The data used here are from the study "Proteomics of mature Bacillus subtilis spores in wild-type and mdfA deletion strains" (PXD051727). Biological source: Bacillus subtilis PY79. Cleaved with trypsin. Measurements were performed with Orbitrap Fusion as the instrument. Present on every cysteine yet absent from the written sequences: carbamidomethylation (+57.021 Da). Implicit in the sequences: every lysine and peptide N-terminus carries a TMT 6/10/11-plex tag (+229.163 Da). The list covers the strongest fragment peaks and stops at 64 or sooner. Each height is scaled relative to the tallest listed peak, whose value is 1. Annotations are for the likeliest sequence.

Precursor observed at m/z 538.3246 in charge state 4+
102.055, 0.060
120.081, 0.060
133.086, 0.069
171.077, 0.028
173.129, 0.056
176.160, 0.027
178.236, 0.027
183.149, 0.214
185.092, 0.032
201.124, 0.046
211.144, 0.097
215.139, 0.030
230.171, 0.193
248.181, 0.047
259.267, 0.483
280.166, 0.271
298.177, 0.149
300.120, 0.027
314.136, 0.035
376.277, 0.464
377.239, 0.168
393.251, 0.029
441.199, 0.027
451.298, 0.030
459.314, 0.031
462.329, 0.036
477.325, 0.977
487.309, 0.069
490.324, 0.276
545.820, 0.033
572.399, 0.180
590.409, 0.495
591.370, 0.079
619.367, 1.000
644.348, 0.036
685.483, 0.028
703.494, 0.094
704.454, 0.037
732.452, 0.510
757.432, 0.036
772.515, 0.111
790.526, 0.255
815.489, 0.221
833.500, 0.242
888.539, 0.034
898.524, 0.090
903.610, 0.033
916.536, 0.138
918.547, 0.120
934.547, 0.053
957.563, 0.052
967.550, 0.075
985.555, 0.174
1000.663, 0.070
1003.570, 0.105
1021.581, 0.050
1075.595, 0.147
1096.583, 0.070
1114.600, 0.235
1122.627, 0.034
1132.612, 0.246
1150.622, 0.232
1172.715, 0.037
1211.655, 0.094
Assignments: {"619.367": "b3", "477.325": "y2", "732.452": "b4", "590.409": "y3", "376.277": "y1", "490.324": "b2", "280.166": "int. PIS-H2O", "790.526": "y5", "1132.612": "b8-H2O", "833.500": "b5", "1150.622": "b8", "815.489": "b5-H2O", "183.149": "int. PI-CO", "230.171": "whole tag", "572.399": "y3-H2O", "377.239": "b1", "298.177": "int. PIS", "916.536": "b6-H2O", "772.515": "y5-H2O", "1003.570": "b7-H2O", "211.144": "int. PI", "703.494": "y4", "591.370": "a3", "1000.663": "y7", "102.055": "E immonium", "120.081": "F immonium", "173.129": "int. IS-CO", "934.547": "b6", "1021.581": "b7", "201.124": "int. IS", "704.454": "a4", "462.329": "a2", "314.136": "int. SEP", "1122.627": "a8", "903.610": "y6", "459.314": "y2-H2O", "215.139": "int. LT", "685.483": "y4-H2O"}
Top candidate: FIELTTSEPISILTK
Est. probability: 0.99
Modifications: only the fixed ones
Calculated monoisotopic mass: 2149.2652 Da
Precursor error: +1.9 ppm
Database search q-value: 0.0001
Protein: D-alanyl-D-alanine carboxypeptidase DacF (dacF, P38422)
Position in protein: 304-318
Organism: Bacillus subtilis